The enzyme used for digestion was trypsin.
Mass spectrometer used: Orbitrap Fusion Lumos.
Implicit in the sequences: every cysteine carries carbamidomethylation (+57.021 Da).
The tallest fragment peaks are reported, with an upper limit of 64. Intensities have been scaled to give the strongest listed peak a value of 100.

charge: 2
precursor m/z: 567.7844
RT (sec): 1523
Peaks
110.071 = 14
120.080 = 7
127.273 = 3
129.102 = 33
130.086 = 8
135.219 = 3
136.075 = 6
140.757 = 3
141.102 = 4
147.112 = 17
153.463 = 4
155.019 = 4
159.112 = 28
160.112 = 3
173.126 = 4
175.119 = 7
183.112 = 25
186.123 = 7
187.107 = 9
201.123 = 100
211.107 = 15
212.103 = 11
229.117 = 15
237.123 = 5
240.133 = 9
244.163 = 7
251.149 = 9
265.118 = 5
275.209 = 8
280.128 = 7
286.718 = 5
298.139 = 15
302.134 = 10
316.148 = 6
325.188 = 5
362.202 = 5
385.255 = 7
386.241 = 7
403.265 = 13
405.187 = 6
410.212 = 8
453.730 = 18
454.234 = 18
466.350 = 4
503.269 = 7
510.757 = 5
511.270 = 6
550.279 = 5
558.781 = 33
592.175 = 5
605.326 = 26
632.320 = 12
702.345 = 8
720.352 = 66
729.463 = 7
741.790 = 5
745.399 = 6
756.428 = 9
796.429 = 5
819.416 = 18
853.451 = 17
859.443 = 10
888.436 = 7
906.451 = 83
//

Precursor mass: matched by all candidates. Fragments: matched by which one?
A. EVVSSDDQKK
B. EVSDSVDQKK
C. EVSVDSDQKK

C

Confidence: 0.99
Fragment assignments: 129.102 [y1-H2O], 130.086 [y1-NH3], 147.112 [y1], 159.112 [VS-CO internal], 187.107 [VS internal], 201.123 [a2], 211.107 [b2-H2O], 229.117 [b2], 275.209 [y2], 298.139 [b3-H2O], 302.134 [SVD internal], 316.148 [b3], 385.255 [y3-H2O], 386.241 [y3-NH3], 403.265 [y3], 410.212 [y7++], 453.730 [y8++], 454.234 [y8++ isotope], 503.269 [y9++], 558.781 [prec-H2O++], 605.326 [y5], 702.345 [y6-H2O], 720.352 [y6], 819.416 [y7], 888.436 [y8-H2O], 906.451 [y8]